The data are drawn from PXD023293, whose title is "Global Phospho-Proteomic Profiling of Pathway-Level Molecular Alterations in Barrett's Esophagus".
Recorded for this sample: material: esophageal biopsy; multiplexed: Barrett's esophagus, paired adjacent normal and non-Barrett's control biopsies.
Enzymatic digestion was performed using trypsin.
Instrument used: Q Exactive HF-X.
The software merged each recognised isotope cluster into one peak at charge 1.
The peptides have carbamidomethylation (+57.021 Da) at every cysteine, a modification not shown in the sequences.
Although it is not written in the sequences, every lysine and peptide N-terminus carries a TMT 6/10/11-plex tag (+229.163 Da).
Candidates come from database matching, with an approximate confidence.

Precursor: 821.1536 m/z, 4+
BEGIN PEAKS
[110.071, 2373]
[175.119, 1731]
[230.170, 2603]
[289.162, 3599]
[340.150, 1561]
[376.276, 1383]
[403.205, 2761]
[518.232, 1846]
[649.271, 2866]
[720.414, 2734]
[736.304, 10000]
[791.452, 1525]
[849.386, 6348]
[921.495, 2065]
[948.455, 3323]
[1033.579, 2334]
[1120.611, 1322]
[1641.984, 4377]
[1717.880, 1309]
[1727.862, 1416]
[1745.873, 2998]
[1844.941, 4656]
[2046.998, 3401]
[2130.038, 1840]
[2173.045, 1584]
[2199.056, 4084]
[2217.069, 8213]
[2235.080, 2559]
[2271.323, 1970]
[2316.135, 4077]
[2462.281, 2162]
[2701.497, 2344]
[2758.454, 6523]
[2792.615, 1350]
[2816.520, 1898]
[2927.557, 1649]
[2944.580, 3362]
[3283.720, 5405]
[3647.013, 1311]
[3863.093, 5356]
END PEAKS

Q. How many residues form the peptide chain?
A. Number of residues: 27.

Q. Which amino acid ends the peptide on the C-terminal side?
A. Arginine, written R.

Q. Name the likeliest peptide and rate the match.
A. VLYDAELSQMQTHVSDTSVVLSMDNNR
Est. probability: 0.99
Runners-up: none in contention

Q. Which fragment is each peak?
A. 110.071: Imm-H, 175.119: y1, 230.170: tag ion, 289.162: y2, 403.205: y3, 518.232: y4, 649.271: y5, 720.414: b4, 736.304: y6, 791.452: b5, 849.386: y7, 948.455: y8, 1033.579: b7, 1120.611: b8, 1717.880: a13, 1727.862: b13-H2O, 1745.873: b13, 1844.941: b14, 2046.998: b16, 2130.038: b17-H2O, 2217.069: b18-H2O, 2235.080: b18, 2316.135: b19-H2O

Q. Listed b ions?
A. b4, b5, b7, b8, b13, b14, b16 and b18.

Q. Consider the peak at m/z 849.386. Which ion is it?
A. It is y7 at m/z 849.386: the last 7 residues (LSMDNNR), charge 1+.

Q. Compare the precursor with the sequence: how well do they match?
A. Since the calculated m/z is 821.1549, the error works out to -1.6 ppm.

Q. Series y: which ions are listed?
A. y1, y2, y3, y4, y5, y6, y7 and y8.